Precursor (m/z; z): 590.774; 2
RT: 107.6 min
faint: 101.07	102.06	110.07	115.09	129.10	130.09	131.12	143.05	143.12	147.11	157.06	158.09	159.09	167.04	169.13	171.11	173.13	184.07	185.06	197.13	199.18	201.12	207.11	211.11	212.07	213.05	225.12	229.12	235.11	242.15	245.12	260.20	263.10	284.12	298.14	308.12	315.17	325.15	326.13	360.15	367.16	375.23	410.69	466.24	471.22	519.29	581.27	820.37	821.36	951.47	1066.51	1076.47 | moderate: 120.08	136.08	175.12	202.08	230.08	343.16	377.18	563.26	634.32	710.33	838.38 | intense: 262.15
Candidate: NDIQFWN[Deamidated]SR
Conf.: firm
PTMs: deamidation on N7
Formula: C52H73N15O17
Theoretical neutral mass: 1179.5309 Da
Share of listed intensity explained: 71%
Bond coverage: 7 of 8
Protein's organism: Homo sapiens
Neutral mass: 1179.533 Da
Order taken from the database: N1-D2
Matched peaks: 262.15 [y2]; 230.08 [b2]; 343.16 [b3]; 710.33 [y5]; 120.08 [immonium F]; 175.12 [y1]; 838.38 [y6]; 377.18 [y3]; 563.26 [y4]; 202.08 [a2]; 201.12 [int(DI-28)]; 951.47 [y7]; 821.36 [y6-17]; 242.15 [int(IQ)]; 159.09 [immonium W]; 158.09 [y1-17]; 326.13 [b3-17]; 325.15 [b3-18]; 101.07 [immonium Q]; 410.69 [y6-18^2]; 315.17 [a3]; 245.12 [y2-17]; 820.37 [y6-18]; 213.05 [b2-17]; 212.07 [b2-18]; 471.22 [b4]; 229.12 [int(DI)]; 360.15 [y3-17]

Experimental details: The sample comes from Homo sapiens. Experimental condition: method: Q Exactive, LC-MS/MS. Protease for the digest: trypsin. MS2 fragmentation method: HCD.